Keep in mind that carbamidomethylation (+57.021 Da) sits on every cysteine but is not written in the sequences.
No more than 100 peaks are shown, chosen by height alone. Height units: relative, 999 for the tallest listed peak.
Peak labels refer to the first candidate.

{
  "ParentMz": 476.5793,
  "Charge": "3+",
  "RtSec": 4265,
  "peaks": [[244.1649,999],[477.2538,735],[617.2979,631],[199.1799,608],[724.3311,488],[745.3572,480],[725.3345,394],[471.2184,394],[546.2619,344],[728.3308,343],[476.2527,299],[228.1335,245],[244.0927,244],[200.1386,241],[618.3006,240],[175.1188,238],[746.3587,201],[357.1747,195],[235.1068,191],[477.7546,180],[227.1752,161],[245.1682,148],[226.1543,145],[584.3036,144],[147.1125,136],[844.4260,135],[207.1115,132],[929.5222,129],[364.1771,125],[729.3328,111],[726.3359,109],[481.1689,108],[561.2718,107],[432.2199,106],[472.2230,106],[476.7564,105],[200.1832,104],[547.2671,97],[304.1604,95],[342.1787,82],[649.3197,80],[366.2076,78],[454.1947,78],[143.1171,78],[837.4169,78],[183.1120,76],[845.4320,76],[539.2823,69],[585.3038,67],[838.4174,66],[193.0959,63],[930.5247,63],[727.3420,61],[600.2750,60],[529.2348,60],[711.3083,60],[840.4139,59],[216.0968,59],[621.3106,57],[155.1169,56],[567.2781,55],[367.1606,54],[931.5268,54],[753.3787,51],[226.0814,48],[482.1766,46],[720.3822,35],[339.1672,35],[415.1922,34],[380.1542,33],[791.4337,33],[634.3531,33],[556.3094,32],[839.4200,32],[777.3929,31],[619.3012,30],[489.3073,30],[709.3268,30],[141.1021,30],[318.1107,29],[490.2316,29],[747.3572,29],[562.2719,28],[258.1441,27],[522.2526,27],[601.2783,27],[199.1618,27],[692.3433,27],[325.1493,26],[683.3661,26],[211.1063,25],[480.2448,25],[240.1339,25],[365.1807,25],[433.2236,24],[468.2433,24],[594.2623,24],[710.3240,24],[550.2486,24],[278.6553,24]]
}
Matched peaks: 175.1188 is y1, 200.1386 is a2, 211.1063 is b2-NH3, 216.0968 is int(NE-CO), 226.0814 is int(NE-H2O), 228.1335 is b2, 244.0927 is int(NE), 304.1604 is y2, 325.1493 is b3-NH3, 339.1672 is int(LNE-H2O), 342.1787 is b3, 357.1747 is int(LNE), 364.1771 is y6-H2O²⁺, 415.1922 is y3-NH3, 432.2199 is y3, 433.2236 is y3+i, 454.1947 is b4-NH3, 471.2184 is b4, 472.2230 is b4+i, 529.2348 is y4-NH3, 546.2619 is y4, 547.2671 is y4+i, 556.3094 is a5, 567.2781 is b5-NH3, 584.3036 is b5, 585.3038 is b5+i, 600.2750 is y5-NH3, 601.2783 is y5-NH3+i, 617.2979 is y5, 618.3006 is y5+i, 619.3012 is y5+2i, 683.3661 is b6, 728.3308 is y6-NH3, 729.3328 is y6-NH3+i, 745.3572 is y6, 746.3587 is y6+i, 747.3572 is y6+2i, 844.4260 is y7, 845.4320 is y7+i
Top candidate: NLNEIVQANQER
Estimated confidence: 99%
Elemental formula: C58H98N20O22; Calculated monoisotopic mass: 1426.7165 Da; Share of listed intensity explained: 44%; Cleavages seen: 10 of 11; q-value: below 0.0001; Neutral mass: 1426.716 Da; Residues whose order the peaks leave open: N1-L2

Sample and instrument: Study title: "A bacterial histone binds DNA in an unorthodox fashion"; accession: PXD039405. The sample: organism: Bdellovibrio bacteriovorus; material: cells; extract: whole cell extract; method: Q Exactive, HCD, 120 min gradient. Digestion: trypsin. The data were collected using HCD fragmentation.